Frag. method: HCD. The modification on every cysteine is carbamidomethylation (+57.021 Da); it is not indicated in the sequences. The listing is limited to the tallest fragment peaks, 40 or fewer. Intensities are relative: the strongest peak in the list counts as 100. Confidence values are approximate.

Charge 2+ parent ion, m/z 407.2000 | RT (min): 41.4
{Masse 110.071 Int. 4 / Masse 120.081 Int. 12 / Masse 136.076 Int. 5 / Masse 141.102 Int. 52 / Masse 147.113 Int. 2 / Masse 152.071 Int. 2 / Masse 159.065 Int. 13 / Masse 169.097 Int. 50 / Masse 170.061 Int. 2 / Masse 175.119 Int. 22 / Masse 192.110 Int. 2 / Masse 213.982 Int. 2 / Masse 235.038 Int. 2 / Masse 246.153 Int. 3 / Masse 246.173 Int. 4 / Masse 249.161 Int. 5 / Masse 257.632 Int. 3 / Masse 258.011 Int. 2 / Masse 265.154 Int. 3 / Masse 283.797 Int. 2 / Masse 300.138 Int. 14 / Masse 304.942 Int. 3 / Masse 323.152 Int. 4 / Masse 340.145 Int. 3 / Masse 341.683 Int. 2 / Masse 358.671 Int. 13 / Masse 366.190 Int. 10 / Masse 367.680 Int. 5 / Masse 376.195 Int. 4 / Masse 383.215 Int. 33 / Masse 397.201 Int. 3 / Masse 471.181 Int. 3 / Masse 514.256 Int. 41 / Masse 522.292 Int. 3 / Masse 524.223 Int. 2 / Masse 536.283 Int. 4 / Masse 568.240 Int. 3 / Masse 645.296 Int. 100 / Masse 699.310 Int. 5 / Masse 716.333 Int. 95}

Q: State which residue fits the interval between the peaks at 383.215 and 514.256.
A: Subtraction gives 131.041, which matches the residue mass of methionine (M) (131.040).

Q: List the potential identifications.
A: PAMMHAR
Probability correct: 0.90
Alternative assignments: none close

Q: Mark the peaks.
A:
ion	m/z
immonium H	110.07
a2	141.10
b2	169.10
y1	175.12
y2	246.15
y4²⁺	257.63
b3	300.14
y5²⁺	323.15
internal-MHA	340.15
y6²⁺	358.67
y3-NH3	366.19
y3	383.22
internal-AMMH	471.18
y4	514.26
b5	568.24
y5	645.30
y6-NH3	699.31
y6	716.33